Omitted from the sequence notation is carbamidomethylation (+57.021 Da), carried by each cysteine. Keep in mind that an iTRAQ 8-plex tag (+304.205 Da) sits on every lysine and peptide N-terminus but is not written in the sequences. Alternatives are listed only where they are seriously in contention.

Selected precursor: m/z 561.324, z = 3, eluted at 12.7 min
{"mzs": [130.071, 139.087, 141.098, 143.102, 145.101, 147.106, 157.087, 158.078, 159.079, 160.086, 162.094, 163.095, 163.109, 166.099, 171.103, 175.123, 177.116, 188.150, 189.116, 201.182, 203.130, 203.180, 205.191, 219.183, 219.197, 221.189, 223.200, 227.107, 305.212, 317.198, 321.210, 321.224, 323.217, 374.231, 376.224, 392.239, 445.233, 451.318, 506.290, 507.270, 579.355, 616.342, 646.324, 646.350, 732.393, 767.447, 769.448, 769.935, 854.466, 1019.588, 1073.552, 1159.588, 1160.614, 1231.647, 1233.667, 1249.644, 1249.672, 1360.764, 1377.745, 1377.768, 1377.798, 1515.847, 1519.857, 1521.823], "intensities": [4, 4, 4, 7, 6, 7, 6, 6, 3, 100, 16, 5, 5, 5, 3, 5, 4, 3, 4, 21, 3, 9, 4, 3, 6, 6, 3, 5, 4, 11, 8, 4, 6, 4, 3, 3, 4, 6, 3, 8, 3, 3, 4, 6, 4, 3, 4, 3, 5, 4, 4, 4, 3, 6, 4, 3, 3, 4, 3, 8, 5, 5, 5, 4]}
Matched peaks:
ion	m/z
y1	451.32
y7	1019.59
b1	392.24
b2	507.27
b5²⁺	445.23
b8	1160.61
b9	1231.65
b9²⁺	616.34
y8-H2O²⁺	579.36
b3-NH3	646.35
cleaved tag	305.21
Sequence: SDRPELTGAK
Est. probability: 90%
PTMs: only the fixed ones; Molecular formula: C58[13C]14H124N20[15N]2O23; Share of listed intensity explained: 12%; Bond coverage: 6 of 9; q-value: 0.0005; From protein: Electron transfer flavoprotein subunit alpha, mitochondrial (Etfa, Q99LC5); Precursor neutral mass: 1680.950 Da; Order taken from the database: P4-E5, L6-G8

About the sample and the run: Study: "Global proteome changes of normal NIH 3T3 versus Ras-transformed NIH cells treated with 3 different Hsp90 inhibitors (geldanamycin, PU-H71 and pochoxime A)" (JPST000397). The origin of the sample is Mus musculus. Experimental condition: material: cultured fibroblast cells; time: 24 h treatment; medium: DMEM with 10% fetal bovine serum; mixed in run: normal NIH-3T3 and Ras-transformed NIH-3T3 cells treated with vehicle (DMSO), geldanamycin, PU-H71 or pochoxime A. The digesting enzyme was trypsin. Tandem mass spectra were obtained on TripleTOF 5600.